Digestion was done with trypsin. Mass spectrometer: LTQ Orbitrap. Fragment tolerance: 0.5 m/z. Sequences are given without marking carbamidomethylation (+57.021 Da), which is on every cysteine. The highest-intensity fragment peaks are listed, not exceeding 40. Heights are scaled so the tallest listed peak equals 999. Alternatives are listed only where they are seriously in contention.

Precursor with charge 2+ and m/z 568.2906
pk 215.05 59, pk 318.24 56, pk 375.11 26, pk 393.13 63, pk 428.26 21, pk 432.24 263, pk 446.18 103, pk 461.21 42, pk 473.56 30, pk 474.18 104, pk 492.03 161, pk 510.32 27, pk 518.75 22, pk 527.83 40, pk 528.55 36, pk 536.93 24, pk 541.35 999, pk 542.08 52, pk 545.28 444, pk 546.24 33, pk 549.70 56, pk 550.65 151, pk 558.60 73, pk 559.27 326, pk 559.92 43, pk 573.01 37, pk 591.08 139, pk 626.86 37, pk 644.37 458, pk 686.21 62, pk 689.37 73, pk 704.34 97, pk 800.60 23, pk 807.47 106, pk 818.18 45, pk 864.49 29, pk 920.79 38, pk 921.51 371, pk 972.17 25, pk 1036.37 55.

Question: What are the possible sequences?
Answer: {"VDGGYVINGNK": "99%"}

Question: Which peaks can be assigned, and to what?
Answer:
mz,ion
215.05,b2
318.24,y3
432.24,y4
461.21,y9²⁺
474.18,b5-H2O
492.03,b5
518.75,y10²⁺
545.28,y5
546.24,y5 iso1
559.27,prec-H2O²⁺
591.08,b6
644.37,y6
686.21,b7-H2O
704.34,b7
807.47,y7
864.49,y8
921.51,y9
1036.37,y10

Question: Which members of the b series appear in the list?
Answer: b2, b5, b6 and b7.

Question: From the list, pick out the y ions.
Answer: y3, y4, y5, y6, y7, y8, y9 and y10.